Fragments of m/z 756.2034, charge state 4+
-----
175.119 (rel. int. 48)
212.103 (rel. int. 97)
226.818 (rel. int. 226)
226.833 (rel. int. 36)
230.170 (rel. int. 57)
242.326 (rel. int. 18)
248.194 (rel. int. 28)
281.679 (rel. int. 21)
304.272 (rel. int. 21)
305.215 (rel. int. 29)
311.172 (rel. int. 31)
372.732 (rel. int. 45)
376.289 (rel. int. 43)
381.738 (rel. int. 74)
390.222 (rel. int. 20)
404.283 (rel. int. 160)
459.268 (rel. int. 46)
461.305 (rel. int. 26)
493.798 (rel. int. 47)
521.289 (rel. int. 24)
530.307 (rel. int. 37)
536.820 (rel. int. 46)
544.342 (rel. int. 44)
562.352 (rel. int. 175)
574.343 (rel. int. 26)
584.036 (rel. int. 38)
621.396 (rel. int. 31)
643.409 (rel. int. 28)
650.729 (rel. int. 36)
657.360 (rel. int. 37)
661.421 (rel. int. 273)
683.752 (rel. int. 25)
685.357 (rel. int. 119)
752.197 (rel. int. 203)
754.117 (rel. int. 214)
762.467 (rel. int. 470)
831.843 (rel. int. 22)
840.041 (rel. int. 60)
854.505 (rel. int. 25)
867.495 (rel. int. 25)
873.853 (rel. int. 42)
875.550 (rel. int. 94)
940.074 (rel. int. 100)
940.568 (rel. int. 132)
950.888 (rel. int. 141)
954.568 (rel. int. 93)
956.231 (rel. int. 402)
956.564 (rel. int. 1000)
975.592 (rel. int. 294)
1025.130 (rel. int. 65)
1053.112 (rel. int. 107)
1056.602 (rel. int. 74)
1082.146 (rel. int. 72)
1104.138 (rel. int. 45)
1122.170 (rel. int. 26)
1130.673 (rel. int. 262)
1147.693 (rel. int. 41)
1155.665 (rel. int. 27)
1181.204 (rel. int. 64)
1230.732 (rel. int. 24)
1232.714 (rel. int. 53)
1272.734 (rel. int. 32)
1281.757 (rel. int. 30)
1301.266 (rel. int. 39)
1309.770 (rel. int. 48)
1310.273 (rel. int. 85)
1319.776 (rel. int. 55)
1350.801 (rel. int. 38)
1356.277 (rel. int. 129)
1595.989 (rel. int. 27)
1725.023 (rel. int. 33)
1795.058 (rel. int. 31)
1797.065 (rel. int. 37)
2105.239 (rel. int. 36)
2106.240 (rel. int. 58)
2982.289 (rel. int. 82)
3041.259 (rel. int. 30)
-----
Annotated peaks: 175.119 = y1 | 212.103 = internal PN | 305.215 = tag ion | 311.172 = internal PNV | 376.289 = a1 | 404.283 = b1 | 459.268 = y4 | 461.305 = b2 | 530.307 = y5 | 544.342 = b3-H2O | 562.352 = b3 | 574.343 = y8^2 | 584.036 = y11^3 | 643.409 = b4-H2O | 650.729 = y13^3 | 661.421 = b4 | 683.752 = y14^3 | 754.117 = y16^3 | 762.467 = b5 | 840.041 = y10^2 | 854.505 = y19^3 | 875.550 = y11^2 | 940.074 = y12^2 | 940.568 = y12^2 isotope | 975.592 = y13^2 | 1025.130 = y14^2 | 1082.146 = y15^2 | 1122.170 = y16-NH3^2 | 1130.673 = y16^2 | 1147.693 = y8 | 1181.204 = y17^2 | 1230.732 = y18^2 | 1309.770 = y20^2 | 1310.273 = y20^2 isotope
Assignment: [TMTpro]-VGTVTPNVAEAVK[TMTpro]NAK[TMTpro]AGQVR, near certain, 99%
Mods: a TMTpro tag on the N-terminus, a TMTpro tag on K13 and a TMTpro tag on K16
Chemical formula: C114[13C]21H232N32[15N]6O38
Theoretical neutral mass: 3020.7916 Da
Mass error: -2.4 ppm
Bond coverage: 15 of 20
Measured neutral mass: 3020.784 Da
Residues whose order the peaks leave open: V12-K13, N14-K16, G18-V20

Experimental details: Digestion protease: trypsin. Note that the instrument was Orbitrap Fusion Lumos.